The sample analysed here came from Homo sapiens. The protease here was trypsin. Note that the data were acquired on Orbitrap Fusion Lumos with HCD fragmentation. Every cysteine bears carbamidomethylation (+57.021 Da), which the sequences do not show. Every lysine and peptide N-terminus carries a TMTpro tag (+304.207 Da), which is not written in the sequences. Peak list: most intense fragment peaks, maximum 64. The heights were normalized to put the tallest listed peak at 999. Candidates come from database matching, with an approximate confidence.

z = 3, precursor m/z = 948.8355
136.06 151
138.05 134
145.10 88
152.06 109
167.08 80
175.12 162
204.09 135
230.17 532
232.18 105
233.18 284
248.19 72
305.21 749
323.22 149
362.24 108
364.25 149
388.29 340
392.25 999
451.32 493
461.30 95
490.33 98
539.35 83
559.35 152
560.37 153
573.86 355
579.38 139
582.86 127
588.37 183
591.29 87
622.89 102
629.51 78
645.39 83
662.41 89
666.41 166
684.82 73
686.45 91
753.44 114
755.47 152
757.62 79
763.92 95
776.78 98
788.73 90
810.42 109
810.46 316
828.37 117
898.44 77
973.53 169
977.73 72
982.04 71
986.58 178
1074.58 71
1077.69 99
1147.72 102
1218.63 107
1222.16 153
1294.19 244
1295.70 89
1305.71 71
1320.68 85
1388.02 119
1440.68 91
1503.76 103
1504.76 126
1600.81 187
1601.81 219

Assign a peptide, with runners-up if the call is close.
SPVGKS[+79.9663]PPSTGSTYGSSQK 98%

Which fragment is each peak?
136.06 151 ?
138.05 134 ?
145.10 88 ?
152.06 109 ?
167.08 80 ?
175.12 162 ?
204.09 135 ?
230.17 532 ?
232.18 105 ?
233.18 284 ?
248.19 72 ?
305.21 749 tag ion
323.22 149 ?
362.24 108 ?
364.25 149 a1
388.29 340 ?
392.25 999 b1
451.32 493 y1
461.30 95 a2
490.33 98 ?
539.35 83 b5^2
559.35 152 ?
560.37 153 a3
573.86 355 b6-H3PO4^2
579.38 139 y2
582.86 127 ?
588.37 183 b3
591.29 87 ?
622.89 102 ?
629.51 78 ?
645.39 83 b4
662.41 89 ?
666.41 166 y3
684.82 73 ?
686.45 91 internal PVGK
753.44 114 y4
755.47 152 ?
757.62 79 ?
763.92 95 ?
776.78 98 ?
788.73 90 ?
810.42 109 ?
810.46 316 y5
828.37 117 ?
898.44 77 ?
973.53 169 y6
977.73 72 ?
982.04 71 ?
986.58 178 ?
1074.58 71 y7
1077.69 99 b5
1147.72 102 ?
1218.63 107 y9
1222.16 153 ?
1294.19 244 ?
1295.70 89 ?
1305.71 71 ?
1320.68 85 ?
1388.02 119 ?
1440.68 91 ?
1503.76 103 y12
1504.76 126 y12+i
1600.81 187 y13
1601.81 219 y13+i